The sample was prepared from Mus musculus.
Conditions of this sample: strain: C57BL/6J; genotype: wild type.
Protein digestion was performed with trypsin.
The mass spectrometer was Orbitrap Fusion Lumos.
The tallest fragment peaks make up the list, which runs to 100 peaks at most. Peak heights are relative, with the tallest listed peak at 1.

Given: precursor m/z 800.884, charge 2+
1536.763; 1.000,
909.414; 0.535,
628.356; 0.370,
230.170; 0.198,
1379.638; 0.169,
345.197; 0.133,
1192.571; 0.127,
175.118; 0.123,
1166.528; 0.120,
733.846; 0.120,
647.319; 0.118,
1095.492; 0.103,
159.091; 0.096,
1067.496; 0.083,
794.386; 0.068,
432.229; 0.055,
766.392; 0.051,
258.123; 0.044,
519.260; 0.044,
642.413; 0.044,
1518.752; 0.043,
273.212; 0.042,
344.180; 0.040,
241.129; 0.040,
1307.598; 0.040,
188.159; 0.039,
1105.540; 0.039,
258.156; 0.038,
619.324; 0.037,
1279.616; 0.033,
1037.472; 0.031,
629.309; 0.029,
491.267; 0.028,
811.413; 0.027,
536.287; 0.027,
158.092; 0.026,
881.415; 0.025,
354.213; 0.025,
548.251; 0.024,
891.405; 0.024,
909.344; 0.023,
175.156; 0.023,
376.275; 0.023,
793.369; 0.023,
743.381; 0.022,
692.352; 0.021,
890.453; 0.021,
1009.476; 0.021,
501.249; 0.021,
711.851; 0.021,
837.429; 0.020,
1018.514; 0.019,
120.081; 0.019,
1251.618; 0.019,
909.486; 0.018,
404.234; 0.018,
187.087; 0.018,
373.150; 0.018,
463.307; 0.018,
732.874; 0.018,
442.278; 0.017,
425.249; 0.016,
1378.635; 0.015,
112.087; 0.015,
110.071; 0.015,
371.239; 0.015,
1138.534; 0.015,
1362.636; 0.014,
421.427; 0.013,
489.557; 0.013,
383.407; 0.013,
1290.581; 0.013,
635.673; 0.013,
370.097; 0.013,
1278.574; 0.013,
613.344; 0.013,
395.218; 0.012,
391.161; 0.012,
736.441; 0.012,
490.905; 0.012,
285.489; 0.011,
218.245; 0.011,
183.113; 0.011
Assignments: [(175.118, "y1+ +R"), (692.352, "y5+"), (345.197, "b1+ +[TMT6plex]-N[Deamidated]"), (432.229, "b2+ +S"), (519.260, "b3+ +S"), (647.319, "b4+ +Q"), (794.386, "b5+ +F"), (909.414, "b6+ +D"), (1095.492, "b7+ +W"), (1166.528, "b8+ +A"), (1279.616, "b9+ +L"), (158.092, "y1-NH3+"), (258.156, "y2-CH4SO+"), (371.239, "y3-CH4SO+"), (442.278, "y4-CH4SO+"), (628.356, "y5-CH4SO+"), (743.381, "y6-CH4SO+"), (890.453, "y7-CH4SO+"), (1018.514, "y8-CH4SO+"), (1105.540, "y9-CH4SO+"), (1192.571, "y10-CH4SO+"), (501.249, "b3-H2O+"), (629.309, "b4-H2O+"), (891.405, "b6-H2O+"), (404.234, "a2+"), (491.267, "a3+"), (619.324, "a4+"), (766.392, "a5+"), (881.415, "a6+"), (1067.496, "a7+"), (1138.534, "a8+"), (1251.618, "a9+"), (373.150, "internal DWA"), (391.161, "internal QFD"), (112.087, "R-NH3 immonium"), (120.081, "F immonium"), (159.091, "W immonium"), (230.170, "whole tag")]
Plausible peptides: {"[TMT6plex]-N[Deamidated]SSQFDWALM[Oxidation]R": "99%"}
Theoretical neutral mass: 1599.7554 Da | Cleavages seen: 10 of 10 | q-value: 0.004 | Observed mass: 1599.753 Da | Order not shown by the fragments: none